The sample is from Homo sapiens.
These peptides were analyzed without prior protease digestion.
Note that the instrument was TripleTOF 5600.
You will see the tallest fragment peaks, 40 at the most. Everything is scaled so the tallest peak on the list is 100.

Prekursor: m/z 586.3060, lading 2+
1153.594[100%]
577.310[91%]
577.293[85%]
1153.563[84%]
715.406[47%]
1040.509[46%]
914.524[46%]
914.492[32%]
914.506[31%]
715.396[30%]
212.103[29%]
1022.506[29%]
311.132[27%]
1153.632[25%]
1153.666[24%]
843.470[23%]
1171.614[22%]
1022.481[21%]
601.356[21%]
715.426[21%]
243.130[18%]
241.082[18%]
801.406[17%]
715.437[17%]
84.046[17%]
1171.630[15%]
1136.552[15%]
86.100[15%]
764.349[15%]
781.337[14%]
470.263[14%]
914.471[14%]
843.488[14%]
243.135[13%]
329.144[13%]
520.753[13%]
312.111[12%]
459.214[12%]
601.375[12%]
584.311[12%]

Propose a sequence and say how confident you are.
QEAQNARIEI (confident, 99%)

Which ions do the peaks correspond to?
[(84.046, "imm E-H2O"), (241.082, "b2-NH3"), (243.135, "y2-H2O"), (311.132, "b3-H2O"), (312.111, "b3-NH3"), (329.144, "b3"), (520.753, "b9^2+"), (577.310, "prec-H2O^2+"), (601.375, "y5"), (715.406, "y6"), (843.470, "y7"), (914.506, "y8"), (1022.506, "b9-H2O"), (1040.509, "b9"), (1171.614, "prec")]

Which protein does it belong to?
Tight junction protein 2 (TJP2, Q9UDY2), residues 1101 to 1110.

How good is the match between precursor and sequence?
The computed m/z is 586.3069; the error is therefore -1.6 ppm.

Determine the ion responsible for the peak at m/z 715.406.
At m/z 715.406: y6, corresponding to the last 6 residues (NARIEI), charge 1+.

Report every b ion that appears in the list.
b3 and b9.